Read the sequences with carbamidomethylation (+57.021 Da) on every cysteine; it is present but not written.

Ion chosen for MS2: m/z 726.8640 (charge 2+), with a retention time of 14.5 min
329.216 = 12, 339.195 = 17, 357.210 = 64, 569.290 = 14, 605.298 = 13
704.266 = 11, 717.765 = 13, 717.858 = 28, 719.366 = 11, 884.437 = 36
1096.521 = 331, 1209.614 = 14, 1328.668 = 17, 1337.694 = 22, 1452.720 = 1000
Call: DKIPDGTSTTVYR
Reliability: probable, 90%
Precursor mass error: -8.4 ppm
Share of listed intensity explained: 97%
Backbone bonds with an ion: 4 of 12
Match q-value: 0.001
Organism: Periconia digitata
Measured neutral mass: 1451.713 Da
Ion assignments:
- 329.216: a_3
- 339.195: b_3-H2O
- 357.210: b_3
- 569.290: b_5
- 605.298: y_11²⁺
- 717.858: p-H2O²⁺
- 884.437: y_8
- 1096.521: y_10
- 1209.614: y_11
- 1337.694: y_12
- 1452.720: p

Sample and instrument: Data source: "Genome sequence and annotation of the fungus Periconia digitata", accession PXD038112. This one is from Periconia digitata. Sample details: strain: Y3 (CNCM I-4278); material: mycelium. Digestion: trypsin. Analysis was carried out on timsTOF Pro.